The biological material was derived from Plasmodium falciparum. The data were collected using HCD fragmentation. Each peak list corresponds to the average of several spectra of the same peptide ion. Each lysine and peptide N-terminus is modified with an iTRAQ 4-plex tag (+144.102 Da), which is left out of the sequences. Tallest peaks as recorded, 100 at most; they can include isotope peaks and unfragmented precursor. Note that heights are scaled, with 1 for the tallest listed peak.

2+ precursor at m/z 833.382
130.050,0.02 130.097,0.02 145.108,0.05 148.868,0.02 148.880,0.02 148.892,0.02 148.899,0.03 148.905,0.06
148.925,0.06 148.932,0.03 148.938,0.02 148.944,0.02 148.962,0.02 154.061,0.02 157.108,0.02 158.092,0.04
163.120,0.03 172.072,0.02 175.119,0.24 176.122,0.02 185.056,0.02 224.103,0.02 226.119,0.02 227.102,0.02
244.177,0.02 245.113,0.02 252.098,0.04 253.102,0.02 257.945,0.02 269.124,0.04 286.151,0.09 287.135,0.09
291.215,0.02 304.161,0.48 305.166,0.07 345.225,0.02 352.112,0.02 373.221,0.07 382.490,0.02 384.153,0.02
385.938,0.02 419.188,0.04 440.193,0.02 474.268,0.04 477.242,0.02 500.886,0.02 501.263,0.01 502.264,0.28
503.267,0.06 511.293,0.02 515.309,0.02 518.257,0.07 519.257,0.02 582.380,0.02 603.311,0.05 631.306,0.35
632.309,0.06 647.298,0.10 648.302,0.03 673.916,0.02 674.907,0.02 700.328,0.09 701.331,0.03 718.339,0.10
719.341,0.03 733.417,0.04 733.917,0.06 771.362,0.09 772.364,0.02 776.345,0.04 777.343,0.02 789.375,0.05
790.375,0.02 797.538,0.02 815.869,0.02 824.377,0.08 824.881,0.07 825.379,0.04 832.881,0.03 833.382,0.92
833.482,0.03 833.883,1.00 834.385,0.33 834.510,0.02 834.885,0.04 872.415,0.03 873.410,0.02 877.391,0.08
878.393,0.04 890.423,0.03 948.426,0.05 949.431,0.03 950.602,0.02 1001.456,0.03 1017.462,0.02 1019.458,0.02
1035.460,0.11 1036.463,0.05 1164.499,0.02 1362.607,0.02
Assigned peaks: 145.108 tag ion; 157.108 y1-H2O; 158.092 y1-NH3; 175.119 y1; 176.122 y1 13C; 244.177 b1; 286.151 y2-H2O; 287.135 y2-NH3; 304.161 y2; 305.166 y2 13C; 345.225 a2; 373.221 b2; 419.188 y3; 474.268 a3; 502.264 b3; 503.267 b3 13C; 518.257 y4; 519.257 y4 13C; 603.311 a4; 631.306 b4; 632.309 b4 13C; 647.298 y5; 648.302 y5 13C; 700.328 b5-H2O; 701.331 b5-H2O 13C; 718.339 b5; 719.341 b5 13C; 771.362 b6-H2O; 772.364 b6-H2O 13C; 776.345 y6; 777.343 y6 13C; 789.375 b6; 790.375 b6 13C; 824.377 precursor-H2O^2+; 824.881 precursor-H2O^2+ 13C; 825.379 precursor-H2O^2+ 13C2; 833.382 precursor^2+; 833.883 precursor^2+ 13C; 834.385 precursor^2+ 13C2; 834.885 precursor^2+ 13C3; 872.415 b7-H2O; 873.410 b7-H2O 13C; 877.391 y7; 878.393 y7 13C; 890.423 b7; 948.426 y8; 949.431 y8 13C; 1001.456 b8-H2O; 1019.458 b8; 1035.460 y9; 1036.463 y9 13C; 1164.499 y10; 1362.607 b11
Match: VEEESATEEVDER (99%)
Chemical formula: C64[13C]3H108N17[15N]O31
Explained intensity: 84%
Cleavages seen: 12 of 12